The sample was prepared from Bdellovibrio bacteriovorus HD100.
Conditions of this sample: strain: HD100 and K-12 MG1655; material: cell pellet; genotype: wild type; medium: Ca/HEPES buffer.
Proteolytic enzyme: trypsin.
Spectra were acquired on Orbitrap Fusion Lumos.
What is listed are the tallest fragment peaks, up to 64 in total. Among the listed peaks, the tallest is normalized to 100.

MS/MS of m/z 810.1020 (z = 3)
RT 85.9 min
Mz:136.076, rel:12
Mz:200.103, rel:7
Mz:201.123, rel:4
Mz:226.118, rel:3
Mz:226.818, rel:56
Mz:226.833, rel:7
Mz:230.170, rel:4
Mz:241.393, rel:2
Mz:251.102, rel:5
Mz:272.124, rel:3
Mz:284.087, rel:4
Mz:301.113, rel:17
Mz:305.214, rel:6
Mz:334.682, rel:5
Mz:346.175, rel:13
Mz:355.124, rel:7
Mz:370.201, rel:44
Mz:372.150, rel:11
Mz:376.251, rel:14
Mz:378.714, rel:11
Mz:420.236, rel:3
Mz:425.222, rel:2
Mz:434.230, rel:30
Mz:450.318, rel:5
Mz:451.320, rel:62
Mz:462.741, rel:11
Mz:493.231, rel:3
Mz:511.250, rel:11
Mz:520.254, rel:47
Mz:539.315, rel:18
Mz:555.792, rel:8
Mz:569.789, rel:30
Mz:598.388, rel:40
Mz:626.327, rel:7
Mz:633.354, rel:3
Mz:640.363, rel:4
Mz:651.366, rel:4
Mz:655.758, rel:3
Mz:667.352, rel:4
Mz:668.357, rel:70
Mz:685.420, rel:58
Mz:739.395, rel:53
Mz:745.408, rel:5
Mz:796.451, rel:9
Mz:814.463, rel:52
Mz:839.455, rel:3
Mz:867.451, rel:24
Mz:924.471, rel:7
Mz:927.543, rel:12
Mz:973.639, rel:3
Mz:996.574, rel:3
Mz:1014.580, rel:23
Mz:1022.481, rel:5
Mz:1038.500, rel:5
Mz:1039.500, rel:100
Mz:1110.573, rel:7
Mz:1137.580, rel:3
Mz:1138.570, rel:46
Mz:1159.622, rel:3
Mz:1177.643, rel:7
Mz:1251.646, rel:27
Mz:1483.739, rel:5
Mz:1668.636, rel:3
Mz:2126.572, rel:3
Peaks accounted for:
mz,ion
451.320,y1 +K[TMTpro]
598.388,y2 +F
685.420,y3 +S
814.463,y4 +E
927.543,y5 +I
1014.580,y6 +S
1177.643,y7 +Y
376.251,b1 +[TMTpro]-A
539.315,b2 +Y
668.357,b3 +E
739.395,b4 +A
867.451,b5 +Q
924.471,b6 +G
1039.500,b7 +D
1138.570,b8 +V
1251.646,b9 +L
796.451,y4-H2O
996.574,y6-H2O
1159.622,y7-H2O
1022.481,b7-NH3
1483.739,b11-H2O
640.363,a3
839.455,a5
1110.573,a8
200.103,internal-AQ
201.123,internal-SI
251.102,internal-YS
272.124,internal-GDV
301.113,internal-QGD
372.150,internal-AQGD
493.231,internal-YSIE
136.076,imm(Y)
305.214,whole tag
Assignment: [TMTpro]-AYEAQGDVLYSIESFK[TMTpro] 99%
PTMs: a TMTpro tag on the N-terminus and a TMTpro tag on K16
Molecular formula: C99[13C]14H172N20[15N]4O34
Calculated mass: 2427.2819 Da
Explained intensity: 67%
Bond coverage: 15 of 15
From protein: Cysteine--tRNA ligase (cysS, Q6MKR7)
Protein positions: 134-149
Organism: Bdellovibrio bacteriovorus
Measured neutral mass: 2427.284 Da